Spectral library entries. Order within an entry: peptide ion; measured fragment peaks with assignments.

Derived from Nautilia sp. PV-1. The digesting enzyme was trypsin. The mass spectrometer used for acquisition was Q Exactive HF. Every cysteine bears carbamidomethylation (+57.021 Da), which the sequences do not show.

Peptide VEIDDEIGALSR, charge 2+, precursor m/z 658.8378
'110.071' '7' | '119.425' '5' | '120.081' '6' | '129.102' '19' | '136.076' '26' | '147.113' '5' | '175.119' '15' [y1] | '183.113' '10'
'201.123' '88' [a2] | '215.139' '6' | '229.118' '98' [b2] | '262.151' '6' [y2] | '269.797' '5' | '282.339' '5' | '375.234' '6' [y3] | '473.189' '5' [internal EIDD]
'503.293' '66' [y5] | '616.377' '43' [y6] | '625.385' '6' | '706.298' '6' | '745.419' '33' [y7] | '798.505' '22' | '798.637' '6' | '853.933' '5'
'854.438' '19' | '860.443' '52' [y8] | '874.140' '6' | '975.473' '98' [y9] | '1070.544' '5' [y10-18] | '1088.557' '100' [y10] | '1199.587' '8' [y11-18] | '1217.588' '7' [y11]
How sure: 99%

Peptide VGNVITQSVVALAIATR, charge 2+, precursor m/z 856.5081
'120.081' '1' | '129.102' '2' [a2] | '136.075' '2' | '157.097' '1' [b2] | '175.119' '5' [y1] | '183.149' '2' | '185.164' '2' [internal VI-28] | '186.123' '6' [internal NV-28]
'211.144' '2' | '213.159' '1' [internal VI] | '214.118' '5' [internal NV] | '218.528' '2' | '226.118' '1' | '230.112' '2' [internal TQ] | '243.145' '2' [a3] | '271.139' '50' [b3]
'276.166' '2' [y2] | '303.325' '6' | '325.186' '8' | '327.202' '1' [internal NVI] | '339.202' '7' | '342.212' '33' [a4] | '347.203' '9' [y3] | '353.181' '1' [b4-17]
'356.228' '1' | '367.197' '3' | '370.207' '30' [b4] | '384.222' '11' [internal GNVI] | '410.241' '2' | '412.218' '2' | '436.219' '1' | '438.270' '10'
'439.230' '2' | '450.232' '1' | '453.243' '2' | '455.296' '9' [a5] | '460.286' '4' [y4] | '466.263' '2' [b5-17] | '467.258' '2' | '468.243' '1'
'483.291' '8' [b5] | '531.321' '12' [y5] | '538.296' '2' | '566.327' '2' [b6-18] | '584.338' '1' [b6] | '595.317' '1' | '612.321' '1' | '644.407' '9' [y6]
'712.397' '2' [b7] | '715.444' '19' [y7] | '799.427' '2' [b8] | '814.511' '33' [y8] | '838.984' '1' | '880.486' '2' [b9-18] | '913.578' '21' [y9] | '965.441' '2'
'1000.612' '42' [y10] | '1111.646' '2' [y11-17] | '1128.669' '37' [y11] | '1211.703' '3' [y12-18] | '1229.717' '100' [y12] | '1325.779' '2' [y13-17] | '1342.801' '41' [y13]
How sure: 99%

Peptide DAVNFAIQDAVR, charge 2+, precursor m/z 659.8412
'120.081' '9' [Imm-F] | '129.102' '7' | '136.075' '11' | '159.076' '25' [a2] | '175.119' '31' [y1] | '185.092' '9' | '187.071' '31' [b2] | '190.683' '7'
'199.143' '6' | '214.118' '13' [internal VN] | '234.123' '7' | '286.140' '13' [b3] | '345.224' '10' [y3] | '407.836' '9' | '473.282' '100' | '547.250' '7' [b5]
'588.309' '31' [y5] | '701.392' '53' [y6] | '707.357' '8' | '772.430' '84' [y7] | '919.498' '55' [y8] | '1016.517' '9' [y9-17] | '1033.540' '84' [y9]
How sure: 99%